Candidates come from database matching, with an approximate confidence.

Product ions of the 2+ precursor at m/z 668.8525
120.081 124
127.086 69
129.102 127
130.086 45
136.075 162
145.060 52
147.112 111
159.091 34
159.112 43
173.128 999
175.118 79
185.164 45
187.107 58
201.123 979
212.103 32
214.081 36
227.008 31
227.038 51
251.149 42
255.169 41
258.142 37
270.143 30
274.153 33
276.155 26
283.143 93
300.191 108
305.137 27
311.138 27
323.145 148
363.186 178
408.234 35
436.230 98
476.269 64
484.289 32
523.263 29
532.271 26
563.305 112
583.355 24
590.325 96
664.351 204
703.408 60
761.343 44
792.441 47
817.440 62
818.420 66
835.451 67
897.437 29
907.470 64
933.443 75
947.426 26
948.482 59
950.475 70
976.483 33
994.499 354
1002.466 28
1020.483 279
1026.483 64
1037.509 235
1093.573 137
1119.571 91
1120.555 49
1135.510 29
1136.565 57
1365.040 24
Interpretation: SLVSDK(+43.01)TSISEK, 0.90
Chemical formula: C55H97N15O23
Share of listed intensity explained: 60%
Bonds covered: 10 of 11
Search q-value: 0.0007
Residues the ladder does not order: S1-L2
Marked peaks: y1-H2O (129.102), y1-NH3 (130.086), y1 (147.112), int VS-CO (159.112), a2 (173.128), int VS (187.107), b2 (201.123), y2-H2O (258.142), y2 (276.155), b3 (300.191), y3 (363.186), y4 (476.269), y5 (563.305), y6 (664.351), y7-H2O (817.440), y7-NH3 (818.420), y7 (835.451), y8-NH3 (933.443), y8 (950.475), y9-NH3 (1020.483), y9 (1037.509), y10 (1136.565)

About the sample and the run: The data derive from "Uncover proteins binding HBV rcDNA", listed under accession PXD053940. Sample organism: Homo sapiens. Experimental condition: strain: HepG2-NTCP-K7; material: cell extract; time: 5 min; extract: streptavidin bead pull-down, urea elution. The proteins had been digested by trypsin. Fragmentation was carried out by HCD, with Orbitrap Exploris 480 as the instrument.